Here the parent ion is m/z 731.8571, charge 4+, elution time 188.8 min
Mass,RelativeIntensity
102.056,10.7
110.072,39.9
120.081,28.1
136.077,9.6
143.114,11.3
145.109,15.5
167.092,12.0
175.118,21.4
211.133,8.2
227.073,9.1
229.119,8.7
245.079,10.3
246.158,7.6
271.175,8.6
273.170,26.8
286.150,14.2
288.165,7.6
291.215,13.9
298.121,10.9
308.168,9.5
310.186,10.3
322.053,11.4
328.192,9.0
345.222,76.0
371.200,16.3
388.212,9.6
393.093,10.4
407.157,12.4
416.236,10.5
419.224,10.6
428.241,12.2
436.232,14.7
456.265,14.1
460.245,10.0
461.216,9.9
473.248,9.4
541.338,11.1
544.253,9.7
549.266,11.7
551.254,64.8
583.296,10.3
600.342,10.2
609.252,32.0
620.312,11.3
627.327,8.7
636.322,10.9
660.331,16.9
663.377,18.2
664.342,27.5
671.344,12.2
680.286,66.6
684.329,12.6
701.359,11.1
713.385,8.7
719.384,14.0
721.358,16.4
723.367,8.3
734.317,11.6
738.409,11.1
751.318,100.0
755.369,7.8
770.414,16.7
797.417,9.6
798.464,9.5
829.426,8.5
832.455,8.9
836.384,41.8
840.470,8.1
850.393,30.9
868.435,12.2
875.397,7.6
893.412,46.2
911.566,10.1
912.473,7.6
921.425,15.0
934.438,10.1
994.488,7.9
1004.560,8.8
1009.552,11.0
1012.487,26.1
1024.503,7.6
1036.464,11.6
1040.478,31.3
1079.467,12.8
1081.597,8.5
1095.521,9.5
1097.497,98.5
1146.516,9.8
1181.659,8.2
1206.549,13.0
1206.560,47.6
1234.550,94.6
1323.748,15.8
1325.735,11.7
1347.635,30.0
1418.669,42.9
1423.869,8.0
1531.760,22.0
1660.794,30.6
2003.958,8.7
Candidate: (itraq4)-QYDLGDGFGHIAIEVEDAVAAC(mmts)DGIR, 90%
Chemical formula: C123[13C]3H194N33[15N]O42S2
Explained intensity: 65%
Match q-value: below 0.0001
Organism: Acidithiobacillus ferrooxidans
Measured neutral mass: 2923.399 Da
Order not shown by the fragments: V15-E16, G24-I25
Fragment assignments:
| m/z | ion |
|---|---|
| 751.318 | y7 |
| 1097.497 | b9 |
| 1234.550 | b10 |
| 345.222 | y3 |
| 680.286 | y6 |
| 551.254 | b3 |
| 1206.560 | a10 |
| 893.412 | b7 |
| 1418.669 | b12 |
| 836.384 | b6 |
| 110.072 | Imm-H |
| 609.252 | y5 |
| 1040.478 | b8 |
| 850.393 | y8 |
| 1660.794 | b14 |
| 1347.635 | b11 |
| 120.081 | Imm-F |
| 664.342 | b4 |
| 273.170 | b1 |
| 1012.487 | a8 |
| 1531.760 | b13 |
| 175.118 | y1 |
| 721.358 | b5 |
| 145.109 | intact tag |
| 921.425 | y9 |
| 436.232 | b2 |
| 1036.464 | y10 |
| 322.053 | int C(mmts)DG |
| 102.056 | Imm-E |
| 934.438 | y18-17^2 |
| 460.245 | y4 |
| 461.216 | y9^2 |
| 136.077 | Imm-Y |
| 308.168 | int GHI |
| 328.192 | y3-17 |
| 2003.958 | b17 |
| 229.119 | int DL |
| 271.175 | y2-17 |
| 875.397 | b7-18 |

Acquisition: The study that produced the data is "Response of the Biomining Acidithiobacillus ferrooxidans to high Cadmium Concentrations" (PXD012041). The sample originates from Acidithiobacillus ferrooxidans ATCC 53993. The study asks how the biomining acidophile Acidithiobacillus ferrooxidans ATCC 53993 copes with high cadmium concentrations. Cells grown without cadmium, cells adapted to 100 mM CdSO4 and cells given a 60 min shock in 75 mM CdSO4 were compared by iTRAQ 4-plex quantitative proteomics. The three labelled samples were pooled into one mix, which was injected three times as technical replicates. Sample conditions: strain: ATCC 53993; material: cells; itraq mix: control (114), adapted to 100 mM CdSO4 (115), 60 min shock in 75 mM CdSO4 (116). Digestion enzyme: trypsin. Measurements were performed with TripleTOF 5600 as the instrument.